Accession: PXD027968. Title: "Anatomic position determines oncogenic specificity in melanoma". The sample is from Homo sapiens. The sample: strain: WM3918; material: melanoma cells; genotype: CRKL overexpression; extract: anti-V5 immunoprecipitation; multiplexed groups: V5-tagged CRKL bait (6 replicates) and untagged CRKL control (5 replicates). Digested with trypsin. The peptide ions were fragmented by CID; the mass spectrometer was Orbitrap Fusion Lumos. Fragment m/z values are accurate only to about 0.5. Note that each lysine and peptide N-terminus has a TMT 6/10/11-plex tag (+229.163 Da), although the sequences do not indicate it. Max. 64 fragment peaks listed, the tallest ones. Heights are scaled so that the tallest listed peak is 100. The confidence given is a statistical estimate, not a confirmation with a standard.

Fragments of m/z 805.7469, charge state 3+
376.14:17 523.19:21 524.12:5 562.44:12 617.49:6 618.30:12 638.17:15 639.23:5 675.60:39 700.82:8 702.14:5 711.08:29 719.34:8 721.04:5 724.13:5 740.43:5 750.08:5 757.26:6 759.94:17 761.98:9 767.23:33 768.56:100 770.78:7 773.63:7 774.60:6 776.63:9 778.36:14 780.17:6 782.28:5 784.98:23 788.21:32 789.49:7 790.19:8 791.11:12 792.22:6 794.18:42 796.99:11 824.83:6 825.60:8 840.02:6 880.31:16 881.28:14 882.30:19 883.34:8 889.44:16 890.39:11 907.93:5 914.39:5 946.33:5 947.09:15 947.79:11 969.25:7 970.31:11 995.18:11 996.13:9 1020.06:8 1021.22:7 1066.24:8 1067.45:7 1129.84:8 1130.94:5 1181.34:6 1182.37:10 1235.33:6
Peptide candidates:
#1 IE[-18.0106]WLESHQDADIEDFK - 40%
#2 IEWLE[-18.0106]SHQDADIEDFK - 40%
Source protein: Endoplasmic reticulum chaperone BiP (HSPA5, P11021)
Residues: 602-617
Taxon: Homo sapiens
Precursor neutral mass: 2414.219 Da
Assigned peaks, taking the likeliest candidate:
376.14 17 y1
523.19 21 y2
524.12 5 y2 iso1
562.44 12 ?
617.49 6 ?
618.30 12 b8++
638.17 15 y3
639.23 5 y3 iso1
675.60 39 b9++
700.82 8 ?
702.14 5 ?
711.08 29 b10++
719.34 8 ?
721.04 5 ?
724.13 5 ?
740.43 5 ?
750.08 5 ?
757.26 6 ?
759.94 17 ?
761.98 9 ?
767.23 33 y4
768.56 100 b11++
770.78 7 ?
773.63 7 ?
774.60 6 ?
776.63 9 ?
778.36 14 ?
780.17 6 ?
782.28 5 ?
784.98 23 ?
788.21 32 ?
789.49 7 ?
790.19 8 ?
791.11 12 ?
792.22 6 ?
794.18 42 ?
796.99 11 ?
824.83 6 b12++
825.60 8 ?
840.02 6 ?
880.31 16 y5
881.28 14 ?
882.30 19 b5
883.34 8 b5 iso1
889.44 16 b13++
890.39 11 ?
907.93 5 ?
914.39 5 ?
946.33 5 ?
947.09 15 b14++
947.79 11 ?
969.25 7 b6
970.31 11 ?
995.18 11 ?
996.13 9 ?
1020.06 8 ?
1021.22 7 ?
1066.24 8 ?
1067.45 7 ?
1129.84 8 ?
1130.94 5 ?
1181.34 6 y8
1182.37 10 ?
1235.33 6 ?